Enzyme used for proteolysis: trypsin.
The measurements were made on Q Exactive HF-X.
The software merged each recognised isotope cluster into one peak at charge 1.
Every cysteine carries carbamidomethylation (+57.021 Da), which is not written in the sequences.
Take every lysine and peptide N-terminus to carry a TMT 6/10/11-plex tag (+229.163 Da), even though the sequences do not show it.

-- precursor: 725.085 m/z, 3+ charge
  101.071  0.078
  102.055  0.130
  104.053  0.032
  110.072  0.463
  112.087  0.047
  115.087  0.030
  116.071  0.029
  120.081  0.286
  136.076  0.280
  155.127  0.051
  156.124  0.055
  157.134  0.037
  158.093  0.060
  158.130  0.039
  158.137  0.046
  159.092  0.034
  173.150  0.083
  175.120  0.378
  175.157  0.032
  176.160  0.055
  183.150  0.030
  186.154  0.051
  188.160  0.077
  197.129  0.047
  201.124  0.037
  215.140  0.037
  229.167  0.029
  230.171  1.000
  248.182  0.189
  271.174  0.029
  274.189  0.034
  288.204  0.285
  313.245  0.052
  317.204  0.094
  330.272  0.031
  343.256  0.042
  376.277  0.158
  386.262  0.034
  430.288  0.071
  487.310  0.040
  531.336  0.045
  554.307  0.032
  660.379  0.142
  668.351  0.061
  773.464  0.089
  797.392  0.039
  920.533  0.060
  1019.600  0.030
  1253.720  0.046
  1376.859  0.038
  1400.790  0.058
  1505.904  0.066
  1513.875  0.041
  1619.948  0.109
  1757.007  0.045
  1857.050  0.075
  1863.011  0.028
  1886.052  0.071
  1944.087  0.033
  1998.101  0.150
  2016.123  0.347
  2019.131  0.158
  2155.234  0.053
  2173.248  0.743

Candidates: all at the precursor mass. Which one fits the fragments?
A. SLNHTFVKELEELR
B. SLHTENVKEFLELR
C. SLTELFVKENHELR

C
The counts of b and y ions that match are 7 for A, 7 for B and 21 for C.

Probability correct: 0.99
Labelled peaks: [(102.06, "imm. E"), (110.07, "imm. H"), (112.09, "imm. R-NH3"), (120.08, "imm. F"), (158.09, "y1-NH3"), (175.12, "y1"), (230.17, "cleaved tag"), (271.17, "y2-NH3"), (288.20, "y2"), (317.20, "b1"), (430.29, "b2"), (531.34, "b3"), (554.31, "y4"), (660.38, "b4"), (668.35, "y5"), (773.46, "b5"), (797.39, "y6"), (920.53, "b6"), (1019.60, "b7"), (1253.72, "y8"), (1376.86, "b8"), (1400.79, "y9"), (1505.90, "b9"), (1513.88, "y10"), (1619.95, "b10"), (1757.01, "b11"), (1857.05, "y13"), (1886.05, "b12"), (2173.25, "p")]